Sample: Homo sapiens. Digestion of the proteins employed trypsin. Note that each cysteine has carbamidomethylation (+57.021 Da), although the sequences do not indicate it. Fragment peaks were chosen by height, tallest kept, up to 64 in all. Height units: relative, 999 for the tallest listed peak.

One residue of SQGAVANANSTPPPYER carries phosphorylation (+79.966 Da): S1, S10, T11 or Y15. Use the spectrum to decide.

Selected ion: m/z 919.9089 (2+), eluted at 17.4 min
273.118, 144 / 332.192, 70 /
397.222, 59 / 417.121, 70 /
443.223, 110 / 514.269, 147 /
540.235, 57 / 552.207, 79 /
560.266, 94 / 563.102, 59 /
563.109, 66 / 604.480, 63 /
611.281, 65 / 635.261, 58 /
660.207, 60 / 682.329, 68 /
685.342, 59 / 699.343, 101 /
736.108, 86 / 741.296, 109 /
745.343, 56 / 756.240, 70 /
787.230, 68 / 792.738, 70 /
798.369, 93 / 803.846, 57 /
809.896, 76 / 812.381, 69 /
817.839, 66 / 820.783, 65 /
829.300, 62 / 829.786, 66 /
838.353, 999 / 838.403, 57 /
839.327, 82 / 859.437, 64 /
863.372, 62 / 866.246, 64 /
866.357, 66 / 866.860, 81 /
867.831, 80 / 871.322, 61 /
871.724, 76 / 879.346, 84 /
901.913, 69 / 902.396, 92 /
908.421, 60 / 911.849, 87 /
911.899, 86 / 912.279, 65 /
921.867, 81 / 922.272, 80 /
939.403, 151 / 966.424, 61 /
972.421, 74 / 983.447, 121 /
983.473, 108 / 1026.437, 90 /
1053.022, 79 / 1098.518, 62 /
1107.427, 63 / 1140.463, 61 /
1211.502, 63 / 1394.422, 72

The modification is placed on Y15, which gives SQGAVANANSTPPPY(ph)ER. y5 at 741.296, y6 at 838.353 and b12 at 1098.518: consistent with Y15, not with T11. With the modification on Y15 there is a fit to y5 at 741.296, y6 at 838.353 and y7 at 939.403; with it on S10 there is not. Ion(s) b6 at 514.269, y6 at 838.353 and y7 at 939.403: match for Y15, no match for S1.

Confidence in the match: high, 99%
Fragment annotation: 273.118 (b3); 443.223 (b5); 514.269 (b6); 611.281 (b7-NH3); 682.329 (b8-NH3); 699.343 (b8); 741.296 (y5); 803.846 (y15-NH3 2+); 838.353 (y6); 939.403 (y7); 983.447 (b11-H2O); 1026.437 (y8); 1098.518 (b12); 1140.463 (y9); 1211.502 (y10)